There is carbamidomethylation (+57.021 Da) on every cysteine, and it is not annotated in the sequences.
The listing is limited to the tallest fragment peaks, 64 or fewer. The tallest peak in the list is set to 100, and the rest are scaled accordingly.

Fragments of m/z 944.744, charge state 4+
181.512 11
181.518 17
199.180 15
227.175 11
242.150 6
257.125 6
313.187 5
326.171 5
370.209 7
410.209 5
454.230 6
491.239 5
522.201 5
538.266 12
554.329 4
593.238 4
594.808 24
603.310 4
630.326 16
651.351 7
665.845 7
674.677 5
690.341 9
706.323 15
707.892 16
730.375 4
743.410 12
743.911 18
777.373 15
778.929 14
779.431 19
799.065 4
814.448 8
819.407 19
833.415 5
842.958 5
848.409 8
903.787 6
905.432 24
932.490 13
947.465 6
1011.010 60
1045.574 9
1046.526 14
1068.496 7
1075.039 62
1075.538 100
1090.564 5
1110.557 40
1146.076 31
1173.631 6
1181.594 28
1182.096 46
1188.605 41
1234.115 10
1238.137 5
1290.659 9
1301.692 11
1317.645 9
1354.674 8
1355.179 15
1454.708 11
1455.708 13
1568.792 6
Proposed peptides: {"LLPTYCALLQQLAAAGAPEVQLHEPVLATSEGAGMR": "90%"}
Mods: only the fixed ones; Backbone bonds with an ion: 16 of 35; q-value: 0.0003; Protein match: 5-methyltetrahydropteroyltriglutamate--homocysteine S-methyltransferase (CHLRE_03g180750v5, A8JH37); Protein's organism: Chlamydomonas reinhardtii; Stretches of unproven order: P3-A7, P18-L22, P25-E31, G32-R36
Annotation:
- 199.180: a2
- 227.175: b2
- 242.150: internal LQ
- 257.125: internal QQ
- 313.187: internal QLA
- 326.171: internal PEV
- 370.209: internal LQQ
- 454.230: internal PEVQ
- 491.239: y5
- 522.201: internal PTYC
- 593.238: internal PTYCA
- 594.808: y12²⁺
- 706.323: internal PTYCAL
- 819.407: b7
- 932.490: b8
- 1011.010: y19²⁺
- 1045.574: b9
- 1046.526: y20²⁺
- 1075.039: y21²⁺
- 1075.538: y21²⁺ M+1
- 1110.557: y22²⁺
- 1146.076: y23²⁺
- 1173.631: b10
- 1181.594: y24²⁺
- 1182.096: y24²⁺ M+1
- 1188.605: y12
- 1238.137: y25²⁺
- 1301.692: b11
- 1317.645: y13
- 1454.708: y14
- 1455.708: y14 M+1
Probable co-eluting peptide: SDKLLGMTIMGPNAGEMIHEGVLALEYGASSEDIAR (4+), giving y5 603.310, y6 690.341, y7 777.373, y8 848.409, y9 905.432, y10 1068.496, b10 1090.564

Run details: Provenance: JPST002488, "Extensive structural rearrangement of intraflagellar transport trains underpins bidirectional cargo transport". The sample was obtained from Chlamydomonas reinhardtii. The study determines the structure of retrograde intraflagellar transport trains in Chlamydomonas cilia using cryo-electron tomography and in situ cross-linking mass spectrometry. Cilia from a temperature-sensitive dynein-2 mutant, shifted to the restrictive temperature to enrich retrograde trains, were cross-linked with DSSO during deciliation. Size-exclusion fractions of the digest were analysed by LC-MS in two independent preparations. Sample conditions: strain: CC-4422 (dhc1b-3, mt+); genotype: dhc1b-3 temperature-sensitive dynein-2 heavy chain mutant; material: cilia; treatment: 34 °C for 10 hours, in situ DSSO cross-linking; medium: Tris-acetate-phosphate (TAP); extract: DSSO cross-linked peptides, size exclusion chromatography fraction; fraction: SEC B2. Digestion enzyme: trypsin. Instrument | Orbitrap Eclipse.